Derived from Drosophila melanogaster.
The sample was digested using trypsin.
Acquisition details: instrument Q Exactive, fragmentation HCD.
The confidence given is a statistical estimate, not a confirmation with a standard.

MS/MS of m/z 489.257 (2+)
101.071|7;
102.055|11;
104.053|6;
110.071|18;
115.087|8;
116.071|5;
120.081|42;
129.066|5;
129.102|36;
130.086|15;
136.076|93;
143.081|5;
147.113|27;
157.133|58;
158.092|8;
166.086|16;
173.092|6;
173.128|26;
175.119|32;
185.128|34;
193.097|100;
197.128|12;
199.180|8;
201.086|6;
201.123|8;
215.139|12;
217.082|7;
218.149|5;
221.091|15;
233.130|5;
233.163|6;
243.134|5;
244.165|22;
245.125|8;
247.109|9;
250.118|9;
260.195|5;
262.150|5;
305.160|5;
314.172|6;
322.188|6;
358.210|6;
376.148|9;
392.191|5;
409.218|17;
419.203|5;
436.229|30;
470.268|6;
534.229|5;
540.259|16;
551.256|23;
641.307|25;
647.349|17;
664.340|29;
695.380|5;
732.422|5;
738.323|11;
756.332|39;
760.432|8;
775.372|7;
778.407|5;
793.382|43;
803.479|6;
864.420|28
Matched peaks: 175.119: y1; 322.188: y2; 436.229: y3; 551.256: y4; 664.340: y5; 793.382: y6; 864.420: y7; 185.128: b2; 314.172: b3; 158.092: y1-NH3; 305.160: y2-NH3; 419.203: y3-NH3; 534.229: y4-NH3; 775.372: y6-H2O; 157.133: a2; 102.055: imm. E; 120.081: imm. F
Sequence: LAEIDNFR (prob. 99%)
Mods: none | Theoretical neutral mass: 976.4978 Da | Bond coverage: 7 of 7 | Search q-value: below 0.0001 | Protein match: Tuberous sclerosis gene product-1 homolog (Tsc1, Q9U9A9) | Order not fixed by the main ion series: none